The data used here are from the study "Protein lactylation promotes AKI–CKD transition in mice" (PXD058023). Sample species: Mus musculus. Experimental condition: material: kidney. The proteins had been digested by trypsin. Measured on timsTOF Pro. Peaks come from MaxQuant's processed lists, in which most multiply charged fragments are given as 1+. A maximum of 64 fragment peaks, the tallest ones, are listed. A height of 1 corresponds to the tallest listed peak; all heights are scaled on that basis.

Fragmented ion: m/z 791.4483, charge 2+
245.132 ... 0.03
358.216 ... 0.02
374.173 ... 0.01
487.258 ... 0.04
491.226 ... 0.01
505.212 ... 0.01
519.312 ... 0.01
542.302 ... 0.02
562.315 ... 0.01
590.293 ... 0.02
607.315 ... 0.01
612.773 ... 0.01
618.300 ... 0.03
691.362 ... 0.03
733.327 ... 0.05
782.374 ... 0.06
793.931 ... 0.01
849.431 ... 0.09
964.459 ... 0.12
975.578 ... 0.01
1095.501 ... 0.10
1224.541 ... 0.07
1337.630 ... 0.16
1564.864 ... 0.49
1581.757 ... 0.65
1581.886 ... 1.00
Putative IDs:
1) QHIEVLK[hydroxyisobutyryl]ESLTAK (30%)
2) QHIEVLKESLTAK[hydroxyisobutyryl] (5%)
Positional isomers that this scan does not fully resolve.
Precursor neutral mass: 1580.882 Da
Peak annotations, assuming the first:
b4-NH3: 491.23
y5: 519.31
b5-NH3: 590.29
b5: 607.32
y8: 975.58
precursor: 1581.89